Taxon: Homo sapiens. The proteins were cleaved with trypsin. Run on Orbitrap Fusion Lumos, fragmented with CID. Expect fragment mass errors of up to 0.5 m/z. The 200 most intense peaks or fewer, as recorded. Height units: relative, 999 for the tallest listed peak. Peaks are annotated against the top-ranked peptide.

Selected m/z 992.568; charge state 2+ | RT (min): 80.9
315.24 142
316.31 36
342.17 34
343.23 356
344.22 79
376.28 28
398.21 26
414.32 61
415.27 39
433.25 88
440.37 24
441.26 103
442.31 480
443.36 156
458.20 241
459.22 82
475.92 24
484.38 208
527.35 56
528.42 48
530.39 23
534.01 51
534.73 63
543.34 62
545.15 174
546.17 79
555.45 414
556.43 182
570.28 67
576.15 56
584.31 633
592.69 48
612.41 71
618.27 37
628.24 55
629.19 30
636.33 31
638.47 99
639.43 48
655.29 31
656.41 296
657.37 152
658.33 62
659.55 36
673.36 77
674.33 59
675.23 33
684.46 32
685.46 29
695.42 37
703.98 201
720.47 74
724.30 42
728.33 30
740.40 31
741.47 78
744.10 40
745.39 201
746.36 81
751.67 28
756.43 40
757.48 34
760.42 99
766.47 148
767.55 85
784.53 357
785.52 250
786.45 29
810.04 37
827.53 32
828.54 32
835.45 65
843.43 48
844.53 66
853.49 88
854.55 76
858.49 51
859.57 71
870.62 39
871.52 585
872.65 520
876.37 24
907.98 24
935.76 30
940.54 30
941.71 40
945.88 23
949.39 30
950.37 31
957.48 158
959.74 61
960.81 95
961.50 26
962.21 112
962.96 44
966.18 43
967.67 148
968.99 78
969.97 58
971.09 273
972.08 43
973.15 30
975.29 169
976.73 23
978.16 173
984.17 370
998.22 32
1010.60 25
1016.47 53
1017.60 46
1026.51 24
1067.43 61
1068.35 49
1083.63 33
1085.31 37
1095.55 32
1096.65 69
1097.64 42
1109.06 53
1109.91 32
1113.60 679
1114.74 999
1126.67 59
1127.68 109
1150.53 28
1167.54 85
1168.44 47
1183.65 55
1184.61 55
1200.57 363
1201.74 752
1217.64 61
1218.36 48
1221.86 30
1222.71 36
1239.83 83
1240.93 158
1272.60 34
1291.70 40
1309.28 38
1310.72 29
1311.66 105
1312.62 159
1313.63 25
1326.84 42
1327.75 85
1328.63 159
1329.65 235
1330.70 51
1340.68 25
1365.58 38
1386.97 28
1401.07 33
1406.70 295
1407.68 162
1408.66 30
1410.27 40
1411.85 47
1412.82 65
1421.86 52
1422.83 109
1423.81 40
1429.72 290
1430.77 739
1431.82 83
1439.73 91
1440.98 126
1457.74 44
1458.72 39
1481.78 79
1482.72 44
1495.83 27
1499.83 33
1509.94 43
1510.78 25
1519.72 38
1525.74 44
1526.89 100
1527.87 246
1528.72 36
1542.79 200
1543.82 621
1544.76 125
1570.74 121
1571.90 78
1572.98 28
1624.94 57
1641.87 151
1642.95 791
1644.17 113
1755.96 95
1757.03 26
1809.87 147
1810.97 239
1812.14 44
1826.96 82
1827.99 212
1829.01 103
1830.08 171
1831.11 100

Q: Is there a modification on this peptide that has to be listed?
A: Yes. Modification list: a TMT 6/10/11-plex tag on the N-terminus.

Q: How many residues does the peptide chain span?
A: A total of 17 residues.

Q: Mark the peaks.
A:
* 458.20 = y4+
* 545.15 = y5+
* 658.33 = y6+
* 745.39 = y7+
* 858.49 = y8+
* 1016.47 = y10+
* 1113.60 = y11+
* 1200.57 = y12+
* 1328.63 = y13+
* 1429.72 = y14+
* 1542.79 = y15+
* 1641.87 = y16+
* 343.23 = b1+
* 442.31 = b2+
* 555.45 = b3+
* 656.41 = b4+
* 784.53 = b5+
* 871.52 = b6+
* 1126.67 = b9+
* 1239.83 = b10+
* 1326.84 = b11+
* 1439.73 = b12+
* 1526.89 = b13+
* 1809.87 = b16+
* 441.26 = y4-NH3+
* 728.33 = y7-NH3+
* 1095.55 = y11-H2O+
* 1310.72 = y13-H2O+
* 1311.66 = y13-NH3+
* 1525.74 = y15-NH3+
* 638.47 = b4-H2O+
* 766.47 = b5-H2O+
* 853.49 = b6-H2O+
* 1222.71 = b10-NH3+
* 1421.86 = b12-H2O+
* 1422.83 = b12-NH3+
* 1509.94 = b13-NH3+
* 315.24 = a1+
* 414.32 = a2+
* 527.35 = a3+
* 940.54 = a7+
* 443.36 = b2+ iso1
* 459.22 = y4+ iso1
* 546.17 = y5+ iso1
* 556.43 = b3+ iso1
* 639.43 = b4-H2O+ iso1
* 657.37 = b4+ iso1
* 746.36 = y7+ iso1
* 1423.81 = b12-NH3+ iso1
* 1510.78 = b13-NH3+ iso1

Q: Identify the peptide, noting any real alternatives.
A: [TMT6plex]-IVLTQSPGTLSLSPGER, probability 99%